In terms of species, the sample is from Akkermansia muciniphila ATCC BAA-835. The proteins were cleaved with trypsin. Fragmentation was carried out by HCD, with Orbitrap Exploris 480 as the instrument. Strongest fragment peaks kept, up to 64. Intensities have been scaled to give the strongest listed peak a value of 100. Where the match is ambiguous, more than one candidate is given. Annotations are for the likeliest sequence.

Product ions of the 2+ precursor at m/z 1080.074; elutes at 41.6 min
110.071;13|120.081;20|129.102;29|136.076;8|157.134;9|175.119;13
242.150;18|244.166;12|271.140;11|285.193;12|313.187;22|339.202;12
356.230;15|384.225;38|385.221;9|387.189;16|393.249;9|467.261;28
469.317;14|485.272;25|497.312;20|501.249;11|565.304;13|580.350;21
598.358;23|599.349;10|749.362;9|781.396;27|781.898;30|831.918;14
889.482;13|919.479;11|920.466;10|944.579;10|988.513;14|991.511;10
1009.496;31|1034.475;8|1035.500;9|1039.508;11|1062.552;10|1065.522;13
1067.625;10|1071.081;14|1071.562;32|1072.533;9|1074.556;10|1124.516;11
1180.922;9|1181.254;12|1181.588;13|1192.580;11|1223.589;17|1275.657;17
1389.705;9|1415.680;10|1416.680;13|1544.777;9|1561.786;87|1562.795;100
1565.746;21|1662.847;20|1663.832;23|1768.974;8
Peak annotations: {"y4": 565.304, "y8": 1009.496, "y9 +D": 1124.516, "y10 +V": 1223.589, "y13 +PQI": 1561.786, "y13++": 781.396, "y14 +T": 1662.847, "y14++": 831.918, "b3 +ALG": 242.150, "b4 +A": 313.187, "b5 +A": 384.225, "b6 +L": 497.312, "b7 +T": 598.358, "y1-H2O": 129.102, "b7-H2O": 580.350, "a2": 157.134, "a4": 285.193, "a5": 356.230, "a6": 469.317, "p-NH3++": 1071.562, "internal PQI": 339.202, "immonium F": 120.081, "y13++ M+1": 781.898, "y13 M+1": 1562.795}
Candidate peptides:
1. ALGAALTPQIVDSLEDRFDK: very likely, 90%
Mods: none | Molecular formula: C95H155N25O32 | Monoisotopic mass: 2158.1270 Da | Bond coverage: 9 of 19 | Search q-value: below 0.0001 | From protein: Glutamine amidotransferase class-II (Amuc_0458, B2UNI4) | Species: Akkermansia muciniphila | Precursor neutral mass: 2158.133 Da